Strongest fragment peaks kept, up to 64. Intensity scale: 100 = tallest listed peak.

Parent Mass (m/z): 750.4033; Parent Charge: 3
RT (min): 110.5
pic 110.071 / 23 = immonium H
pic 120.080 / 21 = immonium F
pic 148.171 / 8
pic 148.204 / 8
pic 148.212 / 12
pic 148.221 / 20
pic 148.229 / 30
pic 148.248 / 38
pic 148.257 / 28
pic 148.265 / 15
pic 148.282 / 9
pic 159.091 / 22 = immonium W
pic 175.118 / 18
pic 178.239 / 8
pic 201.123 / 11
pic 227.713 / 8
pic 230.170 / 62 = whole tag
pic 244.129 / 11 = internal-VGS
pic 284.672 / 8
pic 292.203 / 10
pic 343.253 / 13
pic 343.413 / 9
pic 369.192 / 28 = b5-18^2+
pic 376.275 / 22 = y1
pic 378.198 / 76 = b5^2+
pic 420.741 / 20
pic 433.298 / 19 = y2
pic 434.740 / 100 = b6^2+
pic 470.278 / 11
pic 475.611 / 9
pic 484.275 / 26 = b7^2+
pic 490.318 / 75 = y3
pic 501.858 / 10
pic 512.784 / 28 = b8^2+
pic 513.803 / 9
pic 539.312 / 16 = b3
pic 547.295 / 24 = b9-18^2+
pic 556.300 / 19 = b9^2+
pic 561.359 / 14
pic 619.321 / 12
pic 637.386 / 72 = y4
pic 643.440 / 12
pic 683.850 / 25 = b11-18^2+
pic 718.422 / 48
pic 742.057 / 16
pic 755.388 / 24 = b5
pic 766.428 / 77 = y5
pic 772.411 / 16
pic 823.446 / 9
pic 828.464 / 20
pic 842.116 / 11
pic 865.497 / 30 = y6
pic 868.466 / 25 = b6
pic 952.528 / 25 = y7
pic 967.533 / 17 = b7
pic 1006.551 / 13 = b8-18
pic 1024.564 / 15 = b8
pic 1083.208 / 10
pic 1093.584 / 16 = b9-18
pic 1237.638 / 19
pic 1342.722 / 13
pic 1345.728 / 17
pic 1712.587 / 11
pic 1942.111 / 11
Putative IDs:
#1 [TMT6plex]-TAHSELVGSWSVEFGGK[TMT6plex] - 99%
PTMs: a TMT 6/10/11-plex tag on the N-terminus and a TMT 6/10/11-plex tag on K17
Elemental formula: C96[13C]8H159N23[15N]2O30
Precursor mass error: -0.6 ppm
Matched intensity: 62%
Measured neutral mass: 2248.188 Da
Order not shown by the fragments: T1-H3, S4-E5

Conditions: The sample analysed here came from Felis catus. Recorded for this sample: material: kidney medulla. The proteins underwent trypsin digestion. Spectrometer: Orbitrap Fusion Lumos.